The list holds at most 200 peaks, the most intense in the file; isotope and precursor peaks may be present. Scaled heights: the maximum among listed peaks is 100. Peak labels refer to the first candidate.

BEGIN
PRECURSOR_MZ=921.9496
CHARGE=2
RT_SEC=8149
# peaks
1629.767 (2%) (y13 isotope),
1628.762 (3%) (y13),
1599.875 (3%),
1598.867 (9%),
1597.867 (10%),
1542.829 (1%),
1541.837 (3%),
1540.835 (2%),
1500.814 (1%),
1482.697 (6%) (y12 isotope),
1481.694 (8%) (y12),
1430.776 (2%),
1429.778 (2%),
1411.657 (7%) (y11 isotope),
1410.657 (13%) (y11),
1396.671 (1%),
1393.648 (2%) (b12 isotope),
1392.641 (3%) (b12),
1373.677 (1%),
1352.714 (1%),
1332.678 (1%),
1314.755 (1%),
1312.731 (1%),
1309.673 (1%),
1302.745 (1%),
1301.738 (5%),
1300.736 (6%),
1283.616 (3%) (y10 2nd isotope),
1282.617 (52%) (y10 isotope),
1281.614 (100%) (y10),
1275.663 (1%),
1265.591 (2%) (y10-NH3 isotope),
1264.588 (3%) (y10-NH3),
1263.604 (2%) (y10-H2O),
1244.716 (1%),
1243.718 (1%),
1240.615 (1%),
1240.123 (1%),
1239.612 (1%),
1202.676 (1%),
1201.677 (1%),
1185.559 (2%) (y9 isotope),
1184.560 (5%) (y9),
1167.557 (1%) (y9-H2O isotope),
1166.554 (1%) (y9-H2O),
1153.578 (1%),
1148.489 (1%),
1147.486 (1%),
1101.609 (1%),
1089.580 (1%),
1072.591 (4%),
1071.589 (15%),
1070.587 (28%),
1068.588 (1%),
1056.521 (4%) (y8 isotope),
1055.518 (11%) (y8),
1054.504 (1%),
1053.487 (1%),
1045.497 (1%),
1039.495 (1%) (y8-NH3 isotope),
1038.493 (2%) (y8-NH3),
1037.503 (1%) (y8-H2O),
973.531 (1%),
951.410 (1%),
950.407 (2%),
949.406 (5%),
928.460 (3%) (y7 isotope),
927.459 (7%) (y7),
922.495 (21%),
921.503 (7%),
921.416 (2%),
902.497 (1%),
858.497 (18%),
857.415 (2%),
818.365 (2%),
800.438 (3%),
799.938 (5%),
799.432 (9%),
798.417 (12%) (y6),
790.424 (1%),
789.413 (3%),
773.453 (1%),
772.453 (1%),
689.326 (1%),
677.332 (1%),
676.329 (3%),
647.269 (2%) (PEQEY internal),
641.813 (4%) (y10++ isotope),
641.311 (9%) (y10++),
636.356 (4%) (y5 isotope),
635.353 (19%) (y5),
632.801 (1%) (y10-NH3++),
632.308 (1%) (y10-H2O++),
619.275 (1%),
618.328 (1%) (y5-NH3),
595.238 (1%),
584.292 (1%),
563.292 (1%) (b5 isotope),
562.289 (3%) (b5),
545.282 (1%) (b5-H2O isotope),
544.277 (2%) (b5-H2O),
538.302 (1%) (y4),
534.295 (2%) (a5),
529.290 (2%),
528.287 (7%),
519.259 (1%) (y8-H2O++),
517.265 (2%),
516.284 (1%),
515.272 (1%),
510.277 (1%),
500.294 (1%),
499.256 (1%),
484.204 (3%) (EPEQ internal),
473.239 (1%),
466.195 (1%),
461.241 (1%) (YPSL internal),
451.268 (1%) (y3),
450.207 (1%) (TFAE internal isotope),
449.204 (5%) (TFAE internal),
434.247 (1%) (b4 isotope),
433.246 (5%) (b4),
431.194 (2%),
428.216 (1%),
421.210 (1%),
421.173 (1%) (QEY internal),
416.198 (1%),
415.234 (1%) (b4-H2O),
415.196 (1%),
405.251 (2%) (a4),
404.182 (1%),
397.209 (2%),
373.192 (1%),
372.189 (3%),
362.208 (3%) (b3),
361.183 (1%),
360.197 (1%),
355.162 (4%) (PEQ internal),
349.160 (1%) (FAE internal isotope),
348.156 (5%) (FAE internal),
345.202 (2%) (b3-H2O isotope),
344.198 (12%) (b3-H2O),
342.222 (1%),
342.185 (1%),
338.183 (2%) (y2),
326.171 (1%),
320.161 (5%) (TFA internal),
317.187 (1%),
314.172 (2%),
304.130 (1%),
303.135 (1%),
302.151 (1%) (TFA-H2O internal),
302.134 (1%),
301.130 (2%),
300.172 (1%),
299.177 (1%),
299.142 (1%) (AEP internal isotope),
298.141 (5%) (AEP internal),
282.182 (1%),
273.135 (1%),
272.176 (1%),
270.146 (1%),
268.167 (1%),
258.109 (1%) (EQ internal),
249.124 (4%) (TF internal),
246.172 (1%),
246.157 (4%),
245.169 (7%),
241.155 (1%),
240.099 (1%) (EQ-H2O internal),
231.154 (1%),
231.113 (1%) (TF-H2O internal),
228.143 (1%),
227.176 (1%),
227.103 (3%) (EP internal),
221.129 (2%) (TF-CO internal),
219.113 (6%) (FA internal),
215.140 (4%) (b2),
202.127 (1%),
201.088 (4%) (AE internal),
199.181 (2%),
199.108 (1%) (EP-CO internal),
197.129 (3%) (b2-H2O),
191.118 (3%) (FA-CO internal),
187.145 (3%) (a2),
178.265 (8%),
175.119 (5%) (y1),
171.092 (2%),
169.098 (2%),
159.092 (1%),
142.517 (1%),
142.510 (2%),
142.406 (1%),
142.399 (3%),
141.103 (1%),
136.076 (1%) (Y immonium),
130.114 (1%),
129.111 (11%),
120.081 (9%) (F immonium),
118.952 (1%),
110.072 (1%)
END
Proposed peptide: LTFAEPEQEYPSLYR 0.99
Error: +0.6 ppm; Order not shown by the fragments: L1-T2

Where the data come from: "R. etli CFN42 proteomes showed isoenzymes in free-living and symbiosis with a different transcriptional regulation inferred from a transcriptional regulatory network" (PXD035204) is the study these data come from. Organism: Rhizobium etli CFN 42. Peptides were generated by digestion with trypsin. Instrument: LTQ (fragmentation by HCD).